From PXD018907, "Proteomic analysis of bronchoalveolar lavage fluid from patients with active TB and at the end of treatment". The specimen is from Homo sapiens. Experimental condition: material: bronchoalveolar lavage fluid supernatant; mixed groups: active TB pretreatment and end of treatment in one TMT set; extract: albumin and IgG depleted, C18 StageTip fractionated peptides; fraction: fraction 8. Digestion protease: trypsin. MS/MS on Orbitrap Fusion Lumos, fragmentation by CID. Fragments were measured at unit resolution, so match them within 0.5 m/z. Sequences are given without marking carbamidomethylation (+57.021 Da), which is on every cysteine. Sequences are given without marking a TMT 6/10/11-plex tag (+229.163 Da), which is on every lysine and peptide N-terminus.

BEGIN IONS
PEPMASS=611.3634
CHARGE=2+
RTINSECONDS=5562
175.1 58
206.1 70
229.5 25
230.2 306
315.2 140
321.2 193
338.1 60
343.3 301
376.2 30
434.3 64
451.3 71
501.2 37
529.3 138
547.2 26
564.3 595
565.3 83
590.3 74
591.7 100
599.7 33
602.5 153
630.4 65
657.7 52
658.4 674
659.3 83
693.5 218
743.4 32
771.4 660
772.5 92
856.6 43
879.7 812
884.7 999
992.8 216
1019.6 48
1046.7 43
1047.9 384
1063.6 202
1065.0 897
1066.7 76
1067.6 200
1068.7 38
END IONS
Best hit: LWEIIYR, probability 99%
PTMs: only the fixed ones
Molecular formula: C57[13C]4H93N12[15N]O13
Calculated mass: 1220.7120 Da
Precursor mass error: +0.2 ppm
Explained intensity: 67%
Bond coverage: 6 of 6
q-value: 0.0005
Peak labels: y1 = 175.1, a1 = 315.2, y2-NH3 = 321.2, y2 = 338.1, b1 = 343.3, y3-NH3 = 434.3, y3 = 451.3, a2 = 501.2, b2 = 529.3, y4-NH3 = 547.2, y4 = 564.3, y4 isotope = 565.3, p-H2O²⁺ = 602.5, a3 = 630.4, b3 = 658.4, b3 isotope = 659.3, y5 = 693.5, b4 = 771.4, b4 isotope = 772.5, a5 = 856.6, y6 = 879.7, b5 = 884.7, a6 = 1019.6